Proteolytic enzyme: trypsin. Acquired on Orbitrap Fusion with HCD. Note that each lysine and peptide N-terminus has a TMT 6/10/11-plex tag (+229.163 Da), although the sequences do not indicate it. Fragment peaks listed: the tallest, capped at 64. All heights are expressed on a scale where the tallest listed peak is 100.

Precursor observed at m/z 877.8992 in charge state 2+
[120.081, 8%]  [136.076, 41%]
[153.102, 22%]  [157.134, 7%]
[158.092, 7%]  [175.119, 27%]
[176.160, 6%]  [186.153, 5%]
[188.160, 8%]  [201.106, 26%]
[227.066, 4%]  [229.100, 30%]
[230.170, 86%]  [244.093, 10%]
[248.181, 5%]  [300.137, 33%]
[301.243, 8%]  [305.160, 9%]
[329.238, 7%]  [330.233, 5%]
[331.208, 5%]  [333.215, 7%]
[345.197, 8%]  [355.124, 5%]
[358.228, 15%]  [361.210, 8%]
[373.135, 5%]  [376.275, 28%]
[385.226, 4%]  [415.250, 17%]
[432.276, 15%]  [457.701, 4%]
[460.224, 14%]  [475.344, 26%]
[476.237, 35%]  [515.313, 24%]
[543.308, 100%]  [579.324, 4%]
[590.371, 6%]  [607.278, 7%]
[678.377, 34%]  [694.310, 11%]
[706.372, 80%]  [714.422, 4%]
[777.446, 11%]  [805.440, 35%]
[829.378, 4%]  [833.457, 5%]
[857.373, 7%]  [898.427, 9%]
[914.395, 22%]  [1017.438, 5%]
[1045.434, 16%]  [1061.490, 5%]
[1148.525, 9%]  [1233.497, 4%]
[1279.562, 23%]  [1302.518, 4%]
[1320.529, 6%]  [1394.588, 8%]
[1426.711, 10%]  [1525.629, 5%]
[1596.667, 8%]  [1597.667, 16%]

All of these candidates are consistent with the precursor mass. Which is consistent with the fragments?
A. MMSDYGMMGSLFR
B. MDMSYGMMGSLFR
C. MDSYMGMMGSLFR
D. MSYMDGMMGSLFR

Option B.

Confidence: high, 99%
Peak labels: 175.119: y1 +R, 579.324: y5, 898.427: y8 +GMM, 1061.490: y9 +Y, 1148.525: y10 +S, 1279.562: y11 +M, 1394.588: y12 +D, 361.210: b1 +M, 476.237: b2 +D, 607.278: b3 +M, 694.310: b4 +S, 857.373: b5 +Y, 914.395: b6 +G, 1045.434: b7 +M, 1233.497: b9 +MG, 1320.529: b10 +S, 158.092: y1-NH3, 305.160: y2-NH3, 1302.518: b10-H2O, 333.215: a1, 829.378: a5, 1017.438: a7, 120.081: immonium F, 136.076: immonium Y, 230.170: whole tag